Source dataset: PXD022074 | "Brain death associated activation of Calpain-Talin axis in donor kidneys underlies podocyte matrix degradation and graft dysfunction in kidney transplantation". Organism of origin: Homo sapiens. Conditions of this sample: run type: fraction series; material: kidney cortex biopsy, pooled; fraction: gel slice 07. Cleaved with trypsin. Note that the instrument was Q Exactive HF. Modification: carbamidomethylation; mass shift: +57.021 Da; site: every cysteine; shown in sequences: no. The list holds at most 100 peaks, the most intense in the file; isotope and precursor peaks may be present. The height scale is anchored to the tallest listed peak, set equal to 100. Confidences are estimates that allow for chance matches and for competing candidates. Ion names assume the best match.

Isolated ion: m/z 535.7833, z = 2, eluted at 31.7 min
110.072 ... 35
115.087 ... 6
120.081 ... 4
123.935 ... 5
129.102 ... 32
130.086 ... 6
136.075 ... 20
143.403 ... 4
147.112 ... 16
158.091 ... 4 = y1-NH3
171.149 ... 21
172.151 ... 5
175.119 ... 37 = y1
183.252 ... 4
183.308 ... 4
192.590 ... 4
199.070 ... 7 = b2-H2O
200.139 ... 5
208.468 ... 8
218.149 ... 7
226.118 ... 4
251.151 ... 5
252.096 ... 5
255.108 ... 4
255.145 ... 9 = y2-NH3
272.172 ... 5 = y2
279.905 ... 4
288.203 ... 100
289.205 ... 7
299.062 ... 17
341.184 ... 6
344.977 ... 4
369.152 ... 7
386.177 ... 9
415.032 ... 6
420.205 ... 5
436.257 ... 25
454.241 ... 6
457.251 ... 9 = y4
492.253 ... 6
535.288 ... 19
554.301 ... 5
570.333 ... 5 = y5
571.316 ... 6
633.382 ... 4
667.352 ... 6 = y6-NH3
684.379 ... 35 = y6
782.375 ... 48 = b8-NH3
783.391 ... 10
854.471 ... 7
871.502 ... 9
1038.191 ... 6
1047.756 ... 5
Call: ESAVNLNAPR [firm, 99%]
Molecular formula: C44H75N15O16
Theoretical neutral mass: 1069.5516 Da
Backbone bonds with an ion: 5 of 9
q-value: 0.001
Protein: FYVE, RhoGEF and PH domain-containing protein 4 (FGD4, Q96M96)
Location: 42-51
Neutral mass: 1069.552 Da
Residues whose order the peaks leave open: E1-V4, N7-A8